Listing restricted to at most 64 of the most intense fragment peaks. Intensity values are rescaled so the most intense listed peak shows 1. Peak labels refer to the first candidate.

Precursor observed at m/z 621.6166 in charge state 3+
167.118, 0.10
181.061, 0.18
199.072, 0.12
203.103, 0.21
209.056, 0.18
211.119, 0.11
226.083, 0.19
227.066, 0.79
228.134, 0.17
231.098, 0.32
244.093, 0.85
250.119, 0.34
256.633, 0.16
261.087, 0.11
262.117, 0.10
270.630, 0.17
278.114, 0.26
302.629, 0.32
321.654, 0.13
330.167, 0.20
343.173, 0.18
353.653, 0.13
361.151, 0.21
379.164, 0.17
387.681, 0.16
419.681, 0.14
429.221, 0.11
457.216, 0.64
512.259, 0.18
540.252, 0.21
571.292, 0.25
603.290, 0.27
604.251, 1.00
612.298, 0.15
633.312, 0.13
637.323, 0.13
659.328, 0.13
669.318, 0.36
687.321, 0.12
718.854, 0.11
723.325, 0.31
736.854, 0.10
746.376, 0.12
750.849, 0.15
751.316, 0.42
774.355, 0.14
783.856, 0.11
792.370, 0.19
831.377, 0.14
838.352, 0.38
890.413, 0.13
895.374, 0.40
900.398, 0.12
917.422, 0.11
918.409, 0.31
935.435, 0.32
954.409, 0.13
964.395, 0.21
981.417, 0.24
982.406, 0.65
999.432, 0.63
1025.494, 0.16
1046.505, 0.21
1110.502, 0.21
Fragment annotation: 203.10 is TE-CO internal; 211.12 is b2-NH3; 228.13 is IN internal; 231.10 is TE internal; 244.09 is y2-H2O; 250.12 is NY-CO internal; 278.11 is NY internal; 302.63 is b5++; 343.17 is b3; 361.15 is NYT-H2O internal; 379.16 is NYT internal; 419.68 is b7++; 429.22 is a4; 457.22 is b4; 540.25 is b5-CH4SO; 603.29 is b11-H2O++; 604.25 is b5; 612.30 is b11++; 669.32 is b12++; 687.32 is b6-CH4SO; 723.33 is a6; 750.85 is b13++; 751.32 is b6; 774.36 is b7-CH4SO; 792.37 is b14-H2O++; 831.38 is b8-CH4SO; 838.35 is b7; 895.37 is b8; 918.41 is b9-CH4SO; 954.41 is a9; 964.40 is b9-H2O; 982.41 is b9; 1025.49 is y9; 1046.51 is b10-CH4SO; 1110.50 is b10
Likeliest peptide: ARDNM[+15.9949]FSGSKINYTEN
Confidence in the match: 99%
Mass error: +0.8 ppm
Species: Mus musculus
Neutral mass: 1861.828 Da

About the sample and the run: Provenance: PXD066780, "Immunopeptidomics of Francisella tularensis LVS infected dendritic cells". Was there a digestion step? No, the peptides were measured without protease treatment. MS/MS acquired on Q Exactive.